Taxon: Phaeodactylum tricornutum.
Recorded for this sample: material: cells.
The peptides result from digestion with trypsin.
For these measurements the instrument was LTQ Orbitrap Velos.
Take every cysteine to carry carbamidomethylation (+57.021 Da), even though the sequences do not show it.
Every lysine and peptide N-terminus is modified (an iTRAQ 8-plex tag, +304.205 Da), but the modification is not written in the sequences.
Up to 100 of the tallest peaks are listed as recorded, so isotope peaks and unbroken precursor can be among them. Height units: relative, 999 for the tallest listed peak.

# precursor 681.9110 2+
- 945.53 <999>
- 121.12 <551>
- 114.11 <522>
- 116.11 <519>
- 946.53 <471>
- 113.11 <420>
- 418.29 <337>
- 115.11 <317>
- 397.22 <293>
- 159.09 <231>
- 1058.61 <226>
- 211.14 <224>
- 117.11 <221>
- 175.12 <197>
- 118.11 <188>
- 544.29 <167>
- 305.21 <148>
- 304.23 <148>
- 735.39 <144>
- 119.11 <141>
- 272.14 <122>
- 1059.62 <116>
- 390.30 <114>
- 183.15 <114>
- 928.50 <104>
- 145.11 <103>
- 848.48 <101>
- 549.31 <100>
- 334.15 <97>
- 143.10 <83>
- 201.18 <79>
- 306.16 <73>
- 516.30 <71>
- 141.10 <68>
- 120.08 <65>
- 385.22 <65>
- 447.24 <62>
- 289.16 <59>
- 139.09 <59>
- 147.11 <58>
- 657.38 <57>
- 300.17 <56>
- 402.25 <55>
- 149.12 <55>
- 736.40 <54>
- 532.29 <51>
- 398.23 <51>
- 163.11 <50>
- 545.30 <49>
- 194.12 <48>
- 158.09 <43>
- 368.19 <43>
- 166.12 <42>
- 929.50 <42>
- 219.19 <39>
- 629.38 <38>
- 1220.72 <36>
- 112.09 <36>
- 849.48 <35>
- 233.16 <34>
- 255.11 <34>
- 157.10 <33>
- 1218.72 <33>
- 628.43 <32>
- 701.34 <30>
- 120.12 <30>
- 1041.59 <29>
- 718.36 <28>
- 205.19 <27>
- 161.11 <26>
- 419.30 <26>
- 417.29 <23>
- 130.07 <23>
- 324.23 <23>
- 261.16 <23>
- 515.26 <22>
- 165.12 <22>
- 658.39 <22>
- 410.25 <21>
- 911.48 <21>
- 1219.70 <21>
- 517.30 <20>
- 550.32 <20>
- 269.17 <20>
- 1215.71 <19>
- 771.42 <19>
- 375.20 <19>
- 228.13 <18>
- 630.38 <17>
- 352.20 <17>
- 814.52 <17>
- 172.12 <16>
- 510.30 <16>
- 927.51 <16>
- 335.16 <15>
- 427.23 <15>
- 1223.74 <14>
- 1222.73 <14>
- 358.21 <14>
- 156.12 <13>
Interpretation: IPLWFLNR
Assignment confidence: 99%
Share of listed intensity explained: 78%
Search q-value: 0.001
Source protein: 40S ribosomal protein S18 (PHATRDRAFT_30486, B7GB86)
Position in protein: 81-88
Peak assignments: 112.09 [immonium R-NH3]; 113.11 [reporter]; 114.11 [reporter]; 115.11 [reporter]; 116.11 [reporter]; 117.11 [reporter]; 118.11 [reporter]; 119.11 [reporter]; 120.12 [reporter]; 121.12 [reporter]; 158.09 [y1-NH3]; 159.09 [immonium W]; 175.12 [y1]; 183.15 [internal-PL-CO]; 211.14 [internal-PL]; 228.13 [internal-LN]; 233.16 [internal-FL-CO]; 261.16 [internal-FL]; 272.14 [y2-NH3]; 289.16 [y2]; 300.17 [internal-LW]; 306.16 [internal-WF-CO]; 334.15 [internal-WF]; 335.16 [internal-WF M+1]; 368.19 [y5++]; 375.20 [internal-FLN]; 385.22 [y3-NH3]; 390.30 [a1]; 397.22 [internal-PLW]; 398.23 [internal-PLW M+1]; 402.25 [y3]; 418.29 [b1]; 419.30 [b1 M+1]; 447.24 [internal-LWF]; 532.29 [y4-NH3]; 544.29 [internal-PLWF]; 545.30 [internal-PLWF M+1]; 549.31 [y4]; 550.32 [y4 M+1]; 628.43 [b3]; 657.38 [internal-PLWFL]; 718.36 [y5-NH3]; 735.39 [y5]; 736.40 [y5 M+1]; 771.42 [internal-PLWFLN]; 814.52 [b4]; 848.48 [y6]; 849.48 [y6 M+1]; 928.50 [y7-NH3]; 929.50 [y7-NH3 M+1]; 945.53 [y7]; 946.53 [y7 M+1]